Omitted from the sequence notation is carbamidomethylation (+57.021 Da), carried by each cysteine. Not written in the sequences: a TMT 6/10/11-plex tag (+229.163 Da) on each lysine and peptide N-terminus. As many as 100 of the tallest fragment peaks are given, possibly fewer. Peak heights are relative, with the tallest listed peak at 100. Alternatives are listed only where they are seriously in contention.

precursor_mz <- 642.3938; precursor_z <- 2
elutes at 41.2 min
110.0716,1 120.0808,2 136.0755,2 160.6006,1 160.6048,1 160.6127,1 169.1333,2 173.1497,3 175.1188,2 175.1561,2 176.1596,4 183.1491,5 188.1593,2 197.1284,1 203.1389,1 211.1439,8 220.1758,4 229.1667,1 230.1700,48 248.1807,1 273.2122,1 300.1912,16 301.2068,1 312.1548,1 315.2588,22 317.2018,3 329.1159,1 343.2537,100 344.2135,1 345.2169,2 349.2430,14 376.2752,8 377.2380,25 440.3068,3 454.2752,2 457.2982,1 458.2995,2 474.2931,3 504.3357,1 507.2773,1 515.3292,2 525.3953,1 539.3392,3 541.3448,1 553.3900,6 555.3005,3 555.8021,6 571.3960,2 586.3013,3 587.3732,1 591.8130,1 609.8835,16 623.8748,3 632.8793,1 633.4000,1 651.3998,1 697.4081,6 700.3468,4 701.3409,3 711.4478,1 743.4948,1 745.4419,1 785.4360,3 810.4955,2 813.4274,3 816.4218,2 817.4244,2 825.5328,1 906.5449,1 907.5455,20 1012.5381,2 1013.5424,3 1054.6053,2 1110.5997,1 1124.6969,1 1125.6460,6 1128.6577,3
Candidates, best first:
- FPLGTYK (high, 95%)
Mods: only the fixed ones | Error: +3.1 ppm | Share of listed intensity explained: 32% | Backbone bonds with an ion: 5 of 6 | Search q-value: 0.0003 | Cleavage: one end was not made by the enzyme
Fragment annotation:
376.2752  y(1) +K
539.3392  y(2) +Y
697.4081  y(4) +GT
810.4955  y(5) +L
907.5455  y(6) +P
454.2752  y(6)(2+)
377.2380  b(1) +F
474.2931  b(2) +P
587.3732  b(3) +L
745.4419  b(5) +GT
349.2430  a(1)
120.0808  imm F
136.0755  imm Y
230.1700  cleaved tag

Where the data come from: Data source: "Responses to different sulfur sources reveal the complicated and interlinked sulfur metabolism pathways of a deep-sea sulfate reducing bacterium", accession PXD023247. The sample comes from Oceanidesulfovibrio marinus. Sample conditions: run type: fraction series; strain: CS1; material: cells. Proteolytic enzyme: trypsin. Spectra from Q Exactive Plus, fragmentation method HCD.